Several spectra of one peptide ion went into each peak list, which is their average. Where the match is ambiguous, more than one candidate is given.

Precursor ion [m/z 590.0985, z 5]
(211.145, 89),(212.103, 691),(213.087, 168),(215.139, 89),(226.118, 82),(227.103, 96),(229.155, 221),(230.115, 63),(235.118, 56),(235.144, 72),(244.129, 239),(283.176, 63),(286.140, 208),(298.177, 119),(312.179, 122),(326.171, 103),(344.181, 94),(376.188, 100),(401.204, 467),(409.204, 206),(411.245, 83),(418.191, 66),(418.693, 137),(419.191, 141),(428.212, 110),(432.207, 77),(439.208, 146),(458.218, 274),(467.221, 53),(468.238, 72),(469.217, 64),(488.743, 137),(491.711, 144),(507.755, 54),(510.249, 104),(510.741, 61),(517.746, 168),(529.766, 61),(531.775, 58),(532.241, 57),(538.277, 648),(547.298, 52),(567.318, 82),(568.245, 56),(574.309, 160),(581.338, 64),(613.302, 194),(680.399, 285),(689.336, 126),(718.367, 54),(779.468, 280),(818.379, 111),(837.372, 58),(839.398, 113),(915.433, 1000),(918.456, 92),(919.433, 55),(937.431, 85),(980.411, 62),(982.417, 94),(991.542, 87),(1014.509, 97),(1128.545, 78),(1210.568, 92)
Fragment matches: y2+ +HR 312.179; y3+ +V 411.245; y4+ +Y 574.309; y5+ +D 689.336; y6+ +E 818.379; y7+ +P 915.433; y7++ 458.218; y8+ +V 1014.509; y8++ 507.755; y9+ +N 1128.545; y10++ +P 613.302; y10+++ 409.204; b3+ +GLD 286.140; internal-VPE 326.171; internal-PHVVN 547.298
Peptide call: GLDIEELPHVVNYELPNVPEDYVHR
Estimated confidence: 90%
Alternatives: none found
PTMs: none; Explained intensity: 30%; Bond coverage: 10 of 24; Protein: ATP-dependent RNA helicase RhlE (rhlE, P25888); Residues: 308-332; Protein's organism: Escherichia coli; Stretches of unproven order: G1-D3, I4-L15, H24-R25

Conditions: Origin (species): Escherichia coli. Dissociation method: HCD.